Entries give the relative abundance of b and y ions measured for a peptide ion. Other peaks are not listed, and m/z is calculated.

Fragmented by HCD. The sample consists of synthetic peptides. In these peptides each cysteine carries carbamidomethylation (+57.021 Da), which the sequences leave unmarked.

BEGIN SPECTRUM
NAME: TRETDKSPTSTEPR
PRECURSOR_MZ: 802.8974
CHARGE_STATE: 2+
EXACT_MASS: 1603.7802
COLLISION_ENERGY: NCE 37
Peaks
(175.119,12%) "y1"
(258.156,10%) "b2"
(272.172,100%) "y2"
(603.273,55%) "b5"
(787.394,12%) "y7"
(874.427,20%) "y8"
(1002.521,36%) "y9"
(1333.623,22%) "b12"
END SPECTRUM

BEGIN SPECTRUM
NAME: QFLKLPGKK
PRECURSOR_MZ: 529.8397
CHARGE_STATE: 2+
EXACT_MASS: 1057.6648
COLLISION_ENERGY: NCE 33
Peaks
(147.113,92%) "y1"
(275.208,24%) "y2"
(276.134,14%) "b2"
(332.229,8%) "y3"
(389.218,11%) "b3"
(429.282,100%) "y4"
(456.787,7%) "b8 2+"
(465.810,12%) "y8 2+"
(542.366,45%) "y5"
(630.397,8%) "b5"
(670.461,30%) "y6"
(783.545,43%) "y7"
END SPECTRUM

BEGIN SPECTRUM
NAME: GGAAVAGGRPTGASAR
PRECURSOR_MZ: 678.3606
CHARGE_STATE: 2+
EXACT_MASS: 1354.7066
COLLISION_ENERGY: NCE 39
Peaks
(115.050,1%) "b2"
(175.119,55%) "y1"
(186.087,61%) "b3"
(246.156,5%) "y2"
(257.124,100%) "b4"
(333.188,2%) "y3"
(356.193,19%) "b5"
(404.225,4%) "y4"
(408.228,3%) "y8 2+"
(427.230,5%) "b6"
(436.738,3%) "y9 2+"
(461.247,6%) "y5"
(465.249,4%) "y10 2+"
(484.251,3%) "b7"
(500.768,7%) "y11 2+"
(550.302,4%) "y12 2+"
(585.821,5%) "y13 2+"
(621.339,2%) "y14 2+"
(649.850,4%) "y15 2+"
(659.347,63%) "y7"
(697.374,17%) "b9"
(929.491,2%) "y10"
(1000.528,6%) "y11"
(1023.533,3%) "b13"
(1099.597,3%) "y12"
(1110.565,5%) "b14"
(1181.602,10%) "b15"
END SPECTRUM

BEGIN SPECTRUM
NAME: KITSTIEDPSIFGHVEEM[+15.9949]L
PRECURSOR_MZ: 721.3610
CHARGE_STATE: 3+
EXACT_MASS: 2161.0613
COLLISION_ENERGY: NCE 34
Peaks
(132.102,64%) "y1"
(242.186,17%) "b2"
(266.160,2%) "b5 2+"
(279.137,33%) "y2"
(343.234,24%) "b3"
(408.180,5%) "y3"
(430.266,11%) "b4"
(444.737,3%) "b8 2+"
(493.264,5%) "b9 2+"
(531.314,30%) "b5"
(536.780,3%) "b10 2+"
(593.322,3%) "b11 2+"
(636.291,4%) "y5"
(637.808,6%) "y11 2+"
(644.398,41%) "b6"
(763.896,19%) "b14 2+"
(773.440,29%) "b7"
(813.430,15%) "b15 2+"
(830.371,13%) "y7"
(877.952,18%) "b16 2+"
(888.467,100%) "b8"
(942.473,29%) "b17 2+"
(977.440,23%) "y8"
(985.520,4%) "b9"
(1015.991,3%) "b18 2+"
(1072.552,27%) "b10"
(1090.524,5%) "y9"
(1177.556,5%) "y10"
(1185.636,9%) "b11"
(1274.609,3%) "y11"
(1389.726,4%) "b13"
END SPECTRUM

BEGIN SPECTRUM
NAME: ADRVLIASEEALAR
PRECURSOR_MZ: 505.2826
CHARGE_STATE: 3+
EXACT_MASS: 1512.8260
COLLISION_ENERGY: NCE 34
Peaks
(175.119,30%) "y1"
(180.124,3%) "y3 2+"
(187.071,1%) "b2"
(215.642,1%) "y4 2+"
(246.156,38%) "y2"
(278.166,5%) "b5 2+"
(334.708,3%) "b6 2+"
(343.172,9%) "b3"
(344.685,1%) "y6 2+"
(359.240,43%) "y3"
(370.227,1%) "b7 2+"
(388.201,2%) "y7 2+"
(413.743,2%) "b8 2+"
(430.277,88%) "y4"
(442.241,12%) "b4"
(478.264,1%) "b9 2+"
(542.785,1%) "b10 2+"
(555.325,87%) "b5"
(559.320,100%) "y5"
(664.388,1%) "y12 2+"
(668.409,65%) "b6"
(688.362,37%) "y6"
(721.902,1%) "y13 2+"
(739.446,38%) "b7"
(775.394,50%) "y7"
(826.478,15%) "b8"
(846.432,28%) "y8"
(955.521,13%) "b9"
(959.516,2%) "y9"
(1084.563,2%) "b10"
(1155.600,2%) "b11"
END SPECTRUM

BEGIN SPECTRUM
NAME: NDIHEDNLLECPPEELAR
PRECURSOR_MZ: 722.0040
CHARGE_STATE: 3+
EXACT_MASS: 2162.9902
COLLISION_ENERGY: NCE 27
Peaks
(175.119,1%) "y1"
(230.077,1%) "b2"
(246.156,1%) "y2"
(357.693,7%) "y6 2+"
(359.240,2%) "y3"
(406.219,86%) "y7 2+"
(419.670,3%) "b7 2+"
(476.212,12%) "b8 2+"
(480.220,2%) "b4"
(486.234,21%) "y8 2+"
(488.283,3%) "y4"
(532.754,6%) "b9 2+"
(550.756,1%) "y9 2+"
(597.275,8%) "b10 2+"
(607.298,1%) "y10 2+"
(609.263,5%) "b5"
(617.325,2%) "y5"
(677.291,2%) "b11 2+"
(714.378,26%) "y6"
(724.290,3%) "b6"
(811.431,100%) "y7"
(838.333,15%) "b7"
(951.417,54%) "b8"
(971.461,31%) "y8"
(1064.501,20%) "b9"
(1100.504,25%) "y9"
(1193.543,21%) "b10"
(1213.588,2%) "y10"
(1353.574,10%) "b11"
END SPECTRUM